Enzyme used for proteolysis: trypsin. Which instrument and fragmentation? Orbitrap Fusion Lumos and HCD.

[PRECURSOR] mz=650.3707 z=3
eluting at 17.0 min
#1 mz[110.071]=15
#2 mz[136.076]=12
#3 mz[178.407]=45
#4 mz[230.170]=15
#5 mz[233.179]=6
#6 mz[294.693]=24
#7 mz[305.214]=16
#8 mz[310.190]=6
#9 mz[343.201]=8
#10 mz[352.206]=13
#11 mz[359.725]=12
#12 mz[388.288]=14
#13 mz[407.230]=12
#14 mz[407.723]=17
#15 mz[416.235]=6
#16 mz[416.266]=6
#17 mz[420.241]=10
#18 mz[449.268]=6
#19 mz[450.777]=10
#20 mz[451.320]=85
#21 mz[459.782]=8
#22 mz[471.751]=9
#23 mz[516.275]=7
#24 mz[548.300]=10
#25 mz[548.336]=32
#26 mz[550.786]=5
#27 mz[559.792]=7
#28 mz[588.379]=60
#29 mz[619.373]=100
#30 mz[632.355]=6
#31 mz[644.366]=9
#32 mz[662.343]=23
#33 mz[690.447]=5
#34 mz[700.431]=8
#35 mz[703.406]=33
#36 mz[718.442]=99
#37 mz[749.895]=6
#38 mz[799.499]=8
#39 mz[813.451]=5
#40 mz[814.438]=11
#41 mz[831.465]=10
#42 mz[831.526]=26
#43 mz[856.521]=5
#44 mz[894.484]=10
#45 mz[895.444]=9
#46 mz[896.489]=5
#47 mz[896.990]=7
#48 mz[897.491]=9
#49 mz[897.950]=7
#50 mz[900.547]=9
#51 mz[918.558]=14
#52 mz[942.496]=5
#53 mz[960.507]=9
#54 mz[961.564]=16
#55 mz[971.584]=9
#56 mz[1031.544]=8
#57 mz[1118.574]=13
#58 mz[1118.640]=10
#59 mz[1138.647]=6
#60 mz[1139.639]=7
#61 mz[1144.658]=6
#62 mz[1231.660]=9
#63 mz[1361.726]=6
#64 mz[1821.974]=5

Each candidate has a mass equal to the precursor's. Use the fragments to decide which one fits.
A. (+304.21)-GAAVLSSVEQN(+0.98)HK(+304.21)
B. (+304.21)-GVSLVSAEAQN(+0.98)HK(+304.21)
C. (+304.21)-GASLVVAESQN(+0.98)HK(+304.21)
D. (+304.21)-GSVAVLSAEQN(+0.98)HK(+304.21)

Selected: D, (+304.21)-GSVAVLSAEQN(+0.98)HK(+304.21). The b and y ion matches total 11 for A, 14 for B, 13 for C and 22 for D.

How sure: 99%
Matched peaks: 110.07: immonium H, 294.69: y2 2+, 305.21: cleaved tag, 352.21: y3 2+, 407.72: y4-NH3 2+, 416.24: y4 2+, 449.27: b2, 451.32: y1, 471.75: y5-H2O 2+, 516.28: y6 2+, 548.34: b3, 550.79: y7-H2O 2+, 559.79: y7 2+, 588.38: y2, 619.37: b4, 644.37: parent-H2O 3+, 690.45: a5, 700.43: b5-H2O, 703.41: y3, 718.44: b5, 749.90: b12 2+, 813.45: y4-H2O, 814.44: y4-NH3, 831.47: y4, 831.53: b6, 900.55: b7-H2O, 918.56: b7, 942.50: y5-H2O, 960.51: y5, 971.58: b8-H2O, 1031.54: y6, 1118.57: y7, 1118.64: b9, 1231.66: y8, 1361.73: b11